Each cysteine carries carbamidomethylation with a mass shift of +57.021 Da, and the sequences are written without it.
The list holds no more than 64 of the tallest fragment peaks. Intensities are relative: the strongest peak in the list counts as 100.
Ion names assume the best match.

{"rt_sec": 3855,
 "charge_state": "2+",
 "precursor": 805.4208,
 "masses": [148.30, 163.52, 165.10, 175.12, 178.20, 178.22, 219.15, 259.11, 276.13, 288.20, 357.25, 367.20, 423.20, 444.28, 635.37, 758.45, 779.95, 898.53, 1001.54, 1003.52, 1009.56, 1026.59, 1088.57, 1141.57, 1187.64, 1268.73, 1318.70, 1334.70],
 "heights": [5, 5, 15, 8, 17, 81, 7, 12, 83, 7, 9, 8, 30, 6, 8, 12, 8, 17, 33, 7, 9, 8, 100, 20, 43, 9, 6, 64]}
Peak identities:
175.12	y1 +R
288.20	y2 +L
758.45	y5 +EK(+114.04)V
1001.54	y8 +GAD
1088.57	y9 +S
1187.64	y10 +V
1334.70	y11 +F
276.13	b2 +FQ
423.20	b3 +F
259.11	b2-NH3
Peptide: FQFVSGADEK(+114.04)VLR [99%]
Modified residues: a diglycine remnant of ubiquitin on K10 | Chemical formula: C72H112N20O22 | Error: +0.6 ppm | Explained intensity: 62% | Species: Homo sapiens | Order not fixed by the main ion series: F1-Q2, G6-D8, E9-V11

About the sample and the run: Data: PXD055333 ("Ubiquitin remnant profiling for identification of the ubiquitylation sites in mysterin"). Organism: Homo sapiens. Sample details: strain: HEK293T; material: cells; genotype: mysterin RING finger mutant (H4014N) overexpression; extract: K-ε-GG ubiquitin remnant peptide enrichment. Peptides were generated by digestion with trypsin. Run on Orbitrap Fusion Lumos, fragmented with HCD.